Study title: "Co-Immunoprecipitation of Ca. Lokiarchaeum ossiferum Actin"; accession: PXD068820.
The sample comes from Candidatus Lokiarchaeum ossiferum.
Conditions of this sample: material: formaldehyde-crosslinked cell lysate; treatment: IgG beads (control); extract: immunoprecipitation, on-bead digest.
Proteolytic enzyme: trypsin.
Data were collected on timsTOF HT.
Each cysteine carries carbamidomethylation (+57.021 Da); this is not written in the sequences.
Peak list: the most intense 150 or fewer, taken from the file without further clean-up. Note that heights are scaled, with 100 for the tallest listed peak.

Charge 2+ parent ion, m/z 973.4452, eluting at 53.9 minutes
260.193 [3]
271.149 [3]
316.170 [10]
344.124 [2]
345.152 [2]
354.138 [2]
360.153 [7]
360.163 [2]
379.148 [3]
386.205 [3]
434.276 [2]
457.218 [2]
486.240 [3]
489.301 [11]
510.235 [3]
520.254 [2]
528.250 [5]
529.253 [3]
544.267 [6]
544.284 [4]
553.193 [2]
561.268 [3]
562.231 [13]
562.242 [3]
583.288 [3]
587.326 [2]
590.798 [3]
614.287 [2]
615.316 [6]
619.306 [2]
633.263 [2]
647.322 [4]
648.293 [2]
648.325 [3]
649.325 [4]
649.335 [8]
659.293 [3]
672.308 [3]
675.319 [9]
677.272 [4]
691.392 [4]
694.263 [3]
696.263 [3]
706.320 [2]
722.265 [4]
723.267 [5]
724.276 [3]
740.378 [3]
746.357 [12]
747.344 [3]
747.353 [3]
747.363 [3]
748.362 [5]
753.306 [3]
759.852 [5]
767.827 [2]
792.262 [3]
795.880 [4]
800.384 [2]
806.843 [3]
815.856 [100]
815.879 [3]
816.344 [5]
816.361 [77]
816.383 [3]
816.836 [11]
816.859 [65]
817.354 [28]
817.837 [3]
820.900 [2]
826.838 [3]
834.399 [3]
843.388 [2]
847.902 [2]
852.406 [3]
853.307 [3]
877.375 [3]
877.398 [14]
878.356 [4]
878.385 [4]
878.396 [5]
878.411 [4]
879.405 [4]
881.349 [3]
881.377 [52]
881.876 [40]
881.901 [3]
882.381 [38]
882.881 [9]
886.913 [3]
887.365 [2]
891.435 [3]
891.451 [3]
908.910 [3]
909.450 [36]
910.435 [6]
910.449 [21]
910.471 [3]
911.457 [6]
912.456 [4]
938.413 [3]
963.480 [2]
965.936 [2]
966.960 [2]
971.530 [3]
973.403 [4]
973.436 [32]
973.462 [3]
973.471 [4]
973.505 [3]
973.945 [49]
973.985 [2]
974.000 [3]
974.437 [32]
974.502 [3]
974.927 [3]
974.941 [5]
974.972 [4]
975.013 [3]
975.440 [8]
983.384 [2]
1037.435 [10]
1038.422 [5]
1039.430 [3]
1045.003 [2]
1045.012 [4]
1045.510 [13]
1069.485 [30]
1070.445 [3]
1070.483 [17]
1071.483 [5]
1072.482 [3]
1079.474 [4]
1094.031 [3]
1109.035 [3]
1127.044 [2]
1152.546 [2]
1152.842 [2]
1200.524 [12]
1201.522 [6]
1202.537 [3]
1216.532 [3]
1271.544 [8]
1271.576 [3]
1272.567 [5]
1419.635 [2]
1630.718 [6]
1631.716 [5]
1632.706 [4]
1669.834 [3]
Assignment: AIMPDFAMCPYCGTALK (confidence 0.99)
Formula: C85H132N20O24S4 | Protein match: DZANK-type domain-containing protein (NEF87_000704, A0ABY6HPD2) | Position in protein: 212-228 | Protein's organism: Candidatus Lokiarchaeum | Neutral mass: 1944.876 Da | Residues whose order the peaks leave open: A1-I2, P4-D5, P10-Y11, G13-A15, L16-K17
Explained peaks:
260.193,y2+
316.170,b3+
489.301,y5+
510.235,b5-H2O+
528.250,b5+
529.253,b5+ iso1
562.231,int PDFAM
647.322,a6+
648.325,a6+ iso1
649.335,y6+
675.319,b6+
722.265,int PDFAMC
746.357,b7+
747.363,b7+ iso1
806.843,y14-H2O++
815.856,y14++
816.361,y14++ iso1
816.859,y14++ iso2
817.354,y14++ iso3
877.398,b8+
878.396,b8+ iso1
879.405,b8+ iso2
881.377,y15++
881.876,y15++ iso1
882.381,y15++ iso2
882.881,y15++ iso3
891.435,y8-H2O+
909.450,y8+
910.449,y8+ iso1
911.457,y8+ iso2
912.456,y8+ iso3
973.436,p++
1037.435,b9+
1069.485,y9+
1070.483,y9+ iso1
1071.483,y9+ iso2
1072.482,y9+ iso3
1200.524,y10+
1201.522,y10+ iso1
1271.576,y11+
1630.718,y14+
1631.716,y14+ iso1
1632.706,y14+ iso2